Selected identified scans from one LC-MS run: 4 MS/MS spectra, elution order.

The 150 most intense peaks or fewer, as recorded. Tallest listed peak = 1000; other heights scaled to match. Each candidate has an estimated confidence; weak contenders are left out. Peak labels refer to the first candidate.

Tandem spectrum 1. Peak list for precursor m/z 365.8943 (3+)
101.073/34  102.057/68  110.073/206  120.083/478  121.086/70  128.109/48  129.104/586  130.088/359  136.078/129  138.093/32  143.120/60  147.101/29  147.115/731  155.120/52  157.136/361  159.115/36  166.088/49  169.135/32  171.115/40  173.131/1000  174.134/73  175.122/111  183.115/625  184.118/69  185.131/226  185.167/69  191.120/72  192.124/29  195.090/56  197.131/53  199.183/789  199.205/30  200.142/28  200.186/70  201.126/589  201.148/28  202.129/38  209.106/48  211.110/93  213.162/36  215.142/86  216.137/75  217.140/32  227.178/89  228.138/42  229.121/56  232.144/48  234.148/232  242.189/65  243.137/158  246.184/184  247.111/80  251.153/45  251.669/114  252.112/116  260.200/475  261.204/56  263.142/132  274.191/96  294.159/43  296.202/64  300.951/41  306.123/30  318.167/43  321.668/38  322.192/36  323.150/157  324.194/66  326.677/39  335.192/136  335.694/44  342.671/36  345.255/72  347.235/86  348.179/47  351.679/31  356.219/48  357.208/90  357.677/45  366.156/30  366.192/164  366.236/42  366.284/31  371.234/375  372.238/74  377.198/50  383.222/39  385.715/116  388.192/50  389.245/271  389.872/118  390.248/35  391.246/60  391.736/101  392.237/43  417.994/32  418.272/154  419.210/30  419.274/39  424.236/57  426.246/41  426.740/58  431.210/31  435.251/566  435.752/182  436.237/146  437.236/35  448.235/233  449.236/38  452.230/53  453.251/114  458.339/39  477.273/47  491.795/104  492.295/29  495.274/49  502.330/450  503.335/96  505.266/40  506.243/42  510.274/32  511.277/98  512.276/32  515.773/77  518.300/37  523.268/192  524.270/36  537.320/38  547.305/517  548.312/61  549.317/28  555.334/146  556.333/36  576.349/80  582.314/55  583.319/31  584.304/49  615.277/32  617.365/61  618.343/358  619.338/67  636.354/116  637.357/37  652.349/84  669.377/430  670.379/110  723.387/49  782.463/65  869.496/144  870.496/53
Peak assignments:
* 147.115 = y1 +K
* 234.148 = y2 +S
* 347.235 = y3 +L
* 418.272 = y4 +A
* 555.334 = y5 +H
* 669.377 = y6 +N
* 335.192 = y6^2
* 782.463 = y7 +I
* 391.736 = y7^2
* 869.496 = y8 +S
* 435.251 = y8^2
* 491.795 = y9^2 +I
* 227.178 = b2 +II
* 129.104 = y1-H2O
* 130.088 = y1-NH3
* 216.137 = y2-H2O
* 201.126 = y4-NH3^2
* 537.320 = y5-H2O
* 652.349 = y6-NH3
* 326.677 = y6-NH3^2
* 383.222 = y7-NH3^2
* 426.246 = y8-H2O^2
* 426.740 = y8-NH3^2
* 296.202 = b3-H2O
* 199.183 = a2
* 322.192 = internal-HAL
* 323.150 = internal-NHA
* 436.237 = internal-INHA
* 452.230 = internal-SINH
* 110.073 = imm H
* 200.186 = a2 M+1
* 335.694 = y6^2 M+1
* 392.237 = y7^2 M+1
* 419.274 = y4 M+1
* 435.752 = y8^2 M+1
* 437.236 = internal-INHA M+1
* 492.295 = y9^2 M+1
* 556.333 = y5 M+1
* 670.379 = y6 M+1
* 870.496 = y8 M+1
Match: IISINHALSK
Confidence: 0.99
Precursor error: +14.8 ppm
Intensity explained: 38%
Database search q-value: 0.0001
From protein: Helix-turn-helix domain-containing protein (RAK27_03235, A0AAW9K1J6)

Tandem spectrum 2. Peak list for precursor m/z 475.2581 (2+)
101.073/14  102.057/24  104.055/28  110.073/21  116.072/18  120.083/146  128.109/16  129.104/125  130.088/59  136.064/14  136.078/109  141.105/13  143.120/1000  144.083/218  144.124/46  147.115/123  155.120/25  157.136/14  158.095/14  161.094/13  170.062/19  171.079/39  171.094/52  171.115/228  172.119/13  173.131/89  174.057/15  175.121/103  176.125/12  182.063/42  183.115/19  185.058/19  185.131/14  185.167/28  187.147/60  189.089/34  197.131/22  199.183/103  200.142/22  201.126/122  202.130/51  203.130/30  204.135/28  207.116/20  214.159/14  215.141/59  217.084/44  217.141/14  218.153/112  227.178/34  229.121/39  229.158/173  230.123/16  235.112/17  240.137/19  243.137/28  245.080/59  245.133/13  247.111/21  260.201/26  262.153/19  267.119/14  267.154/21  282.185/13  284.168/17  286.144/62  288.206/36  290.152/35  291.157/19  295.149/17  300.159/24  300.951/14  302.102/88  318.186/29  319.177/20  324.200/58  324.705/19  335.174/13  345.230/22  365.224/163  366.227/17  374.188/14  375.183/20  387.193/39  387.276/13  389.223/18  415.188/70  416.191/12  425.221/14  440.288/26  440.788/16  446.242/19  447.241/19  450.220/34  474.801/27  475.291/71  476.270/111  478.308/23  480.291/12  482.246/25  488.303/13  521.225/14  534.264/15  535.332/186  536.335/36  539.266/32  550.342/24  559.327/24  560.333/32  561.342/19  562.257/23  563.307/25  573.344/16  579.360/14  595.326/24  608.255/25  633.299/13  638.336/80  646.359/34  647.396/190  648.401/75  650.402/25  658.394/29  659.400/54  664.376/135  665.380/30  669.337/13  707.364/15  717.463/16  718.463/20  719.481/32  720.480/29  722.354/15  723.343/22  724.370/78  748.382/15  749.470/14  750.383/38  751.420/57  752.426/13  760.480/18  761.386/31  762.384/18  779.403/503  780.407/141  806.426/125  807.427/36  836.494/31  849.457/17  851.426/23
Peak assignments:
* 147.115 = y1 +K
* 218.153 = y2 +A
* 365.224 = y3 +F
* 478.308 = y4 +L
* 535.332 = y5 +G
* 664.376 = y6 +E
* 779.403 = y7 +D
* 171.115 = b2 +GL
* 286.144 = b3 +D
* 415.188 = b4 +E
* 129.104 = y1-H2O
* 130.088 = y1-NH3
* 200.142 = y2-H2O
* 201.126 = y2-NH3
* 646.359 = y6-H2O
* 143.120 = a2
* 387.193 = a4
* 217.084 = internal-DE-CO
* 229.121 = internal-LD
* 245.080 = internal-DE
* 300.159 = internal-EGL
* 302.102 = internal-DEG
* 318.186 = internal-GLF
* 389.223 = internal-GLFA
* 102.057 = imm E
* 120.083 = imm F
* 144.124 = a2 M+1
* 172.119 = b2 M+1
* 366.227 = y3 M+1
* 416.191 = b4 M+1
* 536.335 = y5 M+1
* 665.380 = y6 M+1
* 780.407 = y7 M+1
Match: GLDEGLFAK
Confidence: 0.99
Precursor error: +10.5 ppm
Intensity explained: 49%
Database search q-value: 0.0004
From protein: ABC transporter substrate-binding protein (RAK27_12835, A0AAW9K7Y4)
Probably co-isolated: ISVAVGYLK [z=2] - y2 260.201, y4 480.291, y5 579.360, y7 749.470, y8 836.494

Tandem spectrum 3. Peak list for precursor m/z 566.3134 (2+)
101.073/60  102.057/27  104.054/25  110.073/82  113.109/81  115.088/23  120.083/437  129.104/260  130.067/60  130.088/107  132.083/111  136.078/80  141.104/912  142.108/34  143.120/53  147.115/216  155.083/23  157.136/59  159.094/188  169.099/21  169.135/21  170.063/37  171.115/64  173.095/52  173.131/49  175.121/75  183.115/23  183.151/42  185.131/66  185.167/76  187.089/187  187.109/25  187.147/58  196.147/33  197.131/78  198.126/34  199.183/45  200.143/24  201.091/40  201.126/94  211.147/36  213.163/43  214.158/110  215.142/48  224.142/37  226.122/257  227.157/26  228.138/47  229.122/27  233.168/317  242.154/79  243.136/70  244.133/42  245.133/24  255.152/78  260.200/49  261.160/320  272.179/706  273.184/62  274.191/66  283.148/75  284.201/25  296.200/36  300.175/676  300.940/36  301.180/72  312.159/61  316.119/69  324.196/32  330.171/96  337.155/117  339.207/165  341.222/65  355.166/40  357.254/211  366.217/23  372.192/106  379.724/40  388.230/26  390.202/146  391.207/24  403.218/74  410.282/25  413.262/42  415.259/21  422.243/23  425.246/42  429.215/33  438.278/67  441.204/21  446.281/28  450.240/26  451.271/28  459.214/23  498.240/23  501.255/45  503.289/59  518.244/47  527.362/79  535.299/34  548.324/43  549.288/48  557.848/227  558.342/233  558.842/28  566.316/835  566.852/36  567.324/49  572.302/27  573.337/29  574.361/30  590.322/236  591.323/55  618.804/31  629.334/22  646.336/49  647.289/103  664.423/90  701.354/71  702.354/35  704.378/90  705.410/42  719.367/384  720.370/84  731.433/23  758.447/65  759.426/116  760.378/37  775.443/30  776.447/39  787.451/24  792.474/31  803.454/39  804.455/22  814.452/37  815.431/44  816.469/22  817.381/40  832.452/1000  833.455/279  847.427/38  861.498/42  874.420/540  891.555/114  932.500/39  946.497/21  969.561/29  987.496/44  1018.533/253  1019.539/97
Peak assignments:
* 147.115 = y1 +K
* 261.160 = y2 +N
* 390.202 = y3 +E
* 503.289 = y4 +I
* 590.322 = y5 +S
* 719.367 = y6 +E
* 832.452 = y7 +L
* 1018.533 = y8 +W
* 300.175 = b2 +IW
* 413.262 = b3 +L
* 629.334 = b5 +ES
* 129.104 = y1-H2O
* 130.088 = y1-NH3
* 244.133 = y2-NH3
* 372.192 = y3-H2O
* 701.354 = y6-H2O
* 815.431 = y7-NH3
* 501.255 = y8-NH3^2
* 272.179 = a2
* 566.316 = parent^2
* 312.159 = internal-LES-H2O
* 330.171 = internal-LES
* 459.214 = internal-ESIE
* 102.057 = imm E
* 159.094 = imm W
* 273.184 = a2 M+1
* 301.180 = b2 M+1
* 391.207 = y3 M+1
* 591.323 = y5 M+1
* 702.354 = y6-H2O M+1
* 720.370 = y6 M+1
* 833.455 = y7 M+1
* 1019.539 = y8 M+1
Match: IWLESIENK
Confidence: 0.99
Precursor error: +13.3 ppm
Intensity explained: 44%
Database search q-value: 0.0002
From protein: histidine kinase (walK, A0AAW9JX07)

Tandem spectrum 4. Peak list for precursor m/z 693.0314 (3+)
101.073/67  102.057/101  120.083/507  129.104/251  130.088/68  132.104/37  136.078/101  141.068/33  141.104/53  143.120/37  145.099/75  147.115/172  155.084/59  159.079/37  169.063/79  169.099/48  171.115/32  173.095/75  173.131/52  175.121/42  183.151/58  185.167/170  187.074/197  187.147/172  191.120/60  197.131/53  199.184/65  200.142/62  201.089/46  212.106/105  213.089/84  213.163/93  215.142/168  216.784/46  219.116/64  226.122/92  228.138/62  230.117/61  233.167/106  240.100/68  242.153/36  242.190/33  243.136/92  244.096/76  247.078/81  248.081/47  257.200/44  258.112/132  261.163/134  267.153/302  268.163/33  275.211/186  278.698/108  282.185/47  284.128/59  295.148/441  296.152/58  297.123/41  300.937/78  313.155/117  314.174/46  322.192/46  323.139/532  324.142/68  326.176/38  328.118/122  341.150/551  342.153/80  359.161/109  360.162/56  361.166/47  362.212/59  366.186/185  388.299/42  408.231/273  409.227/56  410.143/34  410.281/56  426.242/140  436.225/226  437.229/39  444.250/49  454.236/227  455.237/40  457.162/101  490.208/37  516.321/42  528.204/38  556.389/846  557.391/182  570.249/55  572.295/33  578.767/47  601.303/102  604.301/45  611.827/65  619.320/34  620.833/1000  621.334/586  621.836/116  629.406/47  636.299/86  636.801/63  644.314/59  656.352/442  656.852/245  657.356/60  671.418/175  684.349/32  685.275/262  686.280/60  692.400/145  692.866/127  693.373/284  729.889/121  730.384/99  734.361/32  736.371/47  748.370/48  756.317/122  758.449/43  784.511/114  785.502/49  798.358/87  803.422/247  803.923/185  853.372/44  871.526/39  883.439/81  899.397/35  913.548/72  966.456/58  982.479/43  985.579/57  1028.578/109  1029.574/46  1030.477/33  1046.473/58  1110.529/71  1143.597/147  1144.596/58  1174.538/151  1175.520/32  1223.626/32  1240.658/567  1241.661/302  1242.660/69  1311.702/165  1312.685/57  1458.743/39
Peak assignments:
* 147.115 = y1 +K
* 275.211 = y2 +K
* 388.299 = y3 +I
* 556.389 = y5 +PA
* 278.698 = y5^2
* 671.418 = y6 +D
* 913.548 = y8 +EI
* 1028.578 = y9 +D
* 1143.597 = y10 +D
* 1240.658 = y11 +P
* 620.833 = y11^2
* 1311.702 = y12 +A
* 656.352 = y12^2
* 729.889 = y13^2 +F
* 803.422 = y14^2 +F
* 187.074 = b2 +EG
* 258.112 = b3 +A
* 359.161 = b4 +T
* 619.320 = b6 +IF
* 129.104 = y1-H2O
* 130.088 = y1-NH3
* 257.200 = y2-H2O
* 1223.626 = y11-NH3
* 611.827 = y11-H2O^2
* 169.063 = b2-H2O
* 240.100 = b3-H2O
* 341.150 = b4-H2O
* 454.236 = b5-H2O
* 601.303 = b6-H2O
* 748.370 = b7-H2O
* 102.057 = a1
* 159.079 = a2
* 230.117 = a3
* 141.104 = internal-AP-CO
* 145.099 = internal-AT-CO
* 155.084 = internal-AT-H2O
* 169.099 = internal-AP
* 173.095 = internal-AT
* 187.147 = internal-TI-CO
* 191.120 = internal-FA-CO
* 197.131 = internal-TI-H2O
* 213.089 = internal-PD
* 215.142 = internal-TI
* 219.116 = internal-FA
* 233.167 = internal-IF-CO
* 242.190 = internal-IK
* 243.136 = internal-EI
* 261.163 = internal-IF
* 267.153 = internal-FF-CO
* 282.185 = internal-PAI
* 284.128 = internal-APD
* 295.148 = internal-FF
* 326.176 = internal-IDP
* 328.118 = internal-PDD
* 362.212 = internal-TIF
* 366.186 = internal-FFA
* 408.231 = internal-IFF
* 410.281 = internal-PAIK
* 457.162 = internal-PDDE
* 570.249 = internal-PDDEI
* 685.275 = internal-PDDEID
* 120.083 = imm F
* 296.152 = internal-FF M+1
* 342.153 = b4-H2O M+1
* 360.162 = b4 M+1
* 455.237 = b5-H2O M+1
* 557.391 = y5 M+1
* 621.334 = y11^2 M+1
* 621.836 = y11^2 M+2
* 656.852 = y12^2 M+1
* 657.356 = y12^2 M+2
* 686.280 = internal-PDDEID M+1
* 730.384 = y13^2 M+1
* 803.923 = y14^2 M+1
* 1029.574 = y9 M+1
* 1144.596 = y10 M+1
* 1241.661 = y11 M+1
* 1242.660 = y11 M+2
Match: EGATIFFAPDDEIDPAIKK
Confidence: 0.99
Precursor error: +14.8 ppm
Intensity explained: 70%
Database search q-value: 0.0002
Probably co-isolated: VLGSM(+15.99)FDGIEFR [z=2] - y1 175.121, b2 213.163, y2 322.192, y6 736.371, y7 883.439, y8 1030.477, y10 1174.538

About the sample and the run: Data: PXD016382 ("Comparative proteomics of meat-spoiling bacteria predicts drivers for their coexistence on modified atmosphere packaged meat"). Experimental condition: material: bacterial cells; medium: meat simulation medium; time: exponential growth phase. The proteins had been digested by trypsin. How were the spectra acquired? On Q Exactive HF-X, using HCD.